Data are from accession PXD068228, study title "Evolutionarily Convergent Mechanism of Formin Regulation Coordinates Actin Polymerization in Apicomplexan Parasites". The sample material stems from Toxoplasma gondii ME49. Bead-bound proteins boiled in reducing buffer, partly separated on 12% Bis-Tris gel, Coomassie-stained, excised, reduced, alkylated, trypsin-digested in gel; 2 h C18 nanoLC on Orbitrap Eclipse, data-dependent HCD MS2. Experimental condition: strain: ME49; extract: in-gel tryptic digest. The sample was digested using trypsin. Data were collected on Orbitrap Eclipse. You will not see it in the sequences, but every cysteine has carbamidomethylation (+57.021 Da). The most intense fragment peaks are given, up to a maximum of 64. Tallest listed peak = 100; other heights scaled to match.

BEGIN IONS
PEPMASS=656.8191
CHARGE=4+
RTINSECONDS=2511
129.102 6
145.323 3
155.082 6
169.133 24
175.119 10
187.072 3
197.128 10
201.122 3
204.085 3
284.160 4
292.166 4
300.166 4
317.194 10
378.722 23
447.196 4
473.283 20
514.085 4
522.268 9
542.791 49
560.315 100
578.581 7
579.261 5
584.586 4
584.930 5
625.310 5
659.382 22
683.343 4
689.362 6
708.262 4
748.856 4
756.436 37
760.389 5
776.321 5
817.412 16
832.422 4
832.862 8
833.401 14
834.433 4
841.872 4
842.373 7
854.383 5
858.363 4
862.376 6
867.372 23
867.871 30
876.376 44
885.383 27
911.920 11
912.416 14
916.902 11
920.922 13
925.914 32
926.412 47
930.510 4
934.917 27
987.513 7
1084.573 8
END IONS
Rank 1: EGGEESHKEDARDELSVPVSGVAAR
Estimated probability: 90%
Lower-ranked matches: none
Elemental formula: C107H174N34O43
Precursor error: -0.0 ppm
Share of listed intensity explained: 61%
Bond coverage: 9 of 24
Organism: Toxoplasma gondii
Measured neutral mass: 2623.247 Da
Labelled peaks:
  169.133 VP-CO internal
  175.119 y1
  187.072 b2
  197.128 VP internal
  201.122 LS internal
  284.160 SVP internal
  300.166 y3-NH3
  317.194 y3
  378.722 y8^2
  473.283 y5
  560.315 y6
  659.382 y7
  708.262 b7-H2O
  756.436 y8
  776.321 b14-H2O^2
  832.862 b15-H2O^2
  841.872 b15^2
  842.373 b15^2 isotope
  876.376 b16-H2O^2
  885.383 b16^2
  925.914 b17-H2O^2
  926.412 b17-NH3^2
  934.917 b17^2